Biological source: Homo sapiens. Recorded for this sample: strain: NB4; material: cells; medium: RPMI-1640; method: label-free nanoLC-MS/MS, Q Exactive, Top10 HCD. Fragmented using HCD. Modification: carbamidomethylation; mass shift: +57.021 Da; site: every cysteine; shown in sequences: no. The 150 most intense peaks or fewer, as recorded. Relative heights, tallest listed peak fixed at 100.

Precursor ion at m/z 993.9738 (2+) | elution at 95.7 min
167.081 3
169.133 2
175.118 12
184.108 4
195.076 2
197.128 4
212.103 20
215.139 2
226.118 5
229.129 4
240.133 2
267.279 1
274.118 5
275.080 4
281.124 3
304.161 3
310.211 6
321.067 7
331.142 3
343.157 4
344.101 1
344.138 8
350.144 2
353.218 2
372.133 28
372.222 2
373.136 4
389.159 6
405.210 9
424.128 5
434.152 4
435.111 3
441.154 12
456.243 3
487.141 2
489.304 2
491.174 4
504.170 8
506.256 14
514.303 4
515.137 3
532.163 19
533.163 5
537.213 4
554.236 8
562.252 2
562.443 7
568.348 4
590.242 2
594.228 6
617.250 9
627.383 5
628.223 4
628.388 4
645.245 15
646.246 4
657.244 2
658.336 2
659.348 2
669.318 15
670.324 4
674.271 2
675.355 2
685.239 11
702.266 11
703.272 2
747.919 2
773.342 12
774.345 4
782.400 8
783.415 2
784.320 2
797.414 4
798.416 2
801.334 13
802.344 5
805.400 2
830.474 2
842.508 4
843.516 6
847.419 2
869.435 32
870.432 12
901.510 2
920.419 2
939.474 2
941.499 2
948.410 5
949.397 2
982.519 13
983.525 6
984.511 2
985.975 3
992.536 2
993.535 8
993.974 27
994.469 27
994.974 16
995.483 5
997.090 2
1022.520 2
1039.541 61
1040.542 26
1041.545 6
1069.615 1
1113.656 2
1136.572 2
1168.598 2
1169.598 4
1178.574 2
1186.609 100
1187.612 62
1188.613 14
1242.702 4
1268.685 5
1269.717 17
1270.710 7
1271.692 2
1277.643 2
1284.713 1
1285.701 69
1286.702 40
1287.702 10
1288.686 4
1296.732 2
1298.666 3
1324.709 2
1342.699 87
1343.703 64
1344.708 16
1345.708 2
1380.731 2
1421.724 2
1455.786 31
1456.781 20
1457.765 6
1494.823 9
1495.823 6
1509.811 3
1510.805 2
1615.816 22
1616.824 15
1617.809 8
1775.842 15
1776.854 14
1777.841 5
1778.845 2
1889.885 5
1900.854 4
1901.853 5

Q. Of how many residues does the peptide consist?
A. 17 residues long.

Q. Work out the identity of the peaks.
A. y1+ +R (175.118) | y2+ +E (304.161) | y3+ +T (405.210) | y4+ +T (506.256) | y5+ +Y (669.318) | y6+ +L (782.400) | y7+ +S (869.435) | y8+ +L (982.519) | y9+ +G (1039.541) | y10+ +F (1186.609) | y12+ +GV (1342.699) | y13+ +L (1455.786) | y14+ +C (1615.816) | y15+ +C (1775.842) | y16+ +N (1889.885) | b2+ +PN (212.103) | b3+ +C (372.133) | b4+ +C (532.163) | b5+ +L (645.245) | b6+ +G (702.266) | b7+ +V (801.334) | b8+ +F (948.410) | y9-NH3+ (1022.520) | y10-H2O+ (1168.598) | b2-NH3+ (195.076) | b4-NH3+ (515.137) | b5-NH3+ (628.223) | b6-NH3+ (685.239) | a2+ (184.108) | a3+ (344.138) | a4+ (504.170) | a5+ (617.250) | a6+ (674.271) | a7+ (773.342) | precursor++ (993.974) | internal NC (275.080) | internal CC (321.067) | internal CLG (331.142) | internal CCL (434.152) | internal NCC (435.111) | internal CCLG (491.174) | b3+ isotope (373.136) | b4+ isotope (533.163) | b5+ isotope (646.246) | y5+ isotope (670.324) | b6+ isotope (703.272) | a7+ isotope (774.345) | b7+ isotope (802.344) | y7+ isotope (870.432) | y8+ isotope (983.525) | precursor++ isotope (994.469) | precursor++ 2nd isotope (994.974) | precursor++ 3rd isotope (995.483) | y9+ isotope (1040.542) | y9+ 2nd isotope (1041.545) | y10+ isotope (1187.612) | y10+ 2nd isotope (1188.613) | y12+ isotope (1343.703) | y12+ 2nd isotope (1344.708) | y12+ 3rd isotope (1345.708) | y13+ isotope (1456.781) | y14+ isotope (1616.824) | y15+ isotope (1776.854)

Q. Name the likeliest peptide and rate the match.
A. PNCCLGVFGLSLYTTER
ID confidence: very strong

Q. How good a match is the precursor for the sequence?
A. Error in ppm: -0.4 (calculated m/z 993.9742).

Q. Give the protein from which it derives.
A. Transformer-2 protein homolog beta (TRA2B, P62995), residues 116 to 132.

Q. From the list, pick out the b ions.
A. b2, b3, b4, b5, b6, b7 and b8.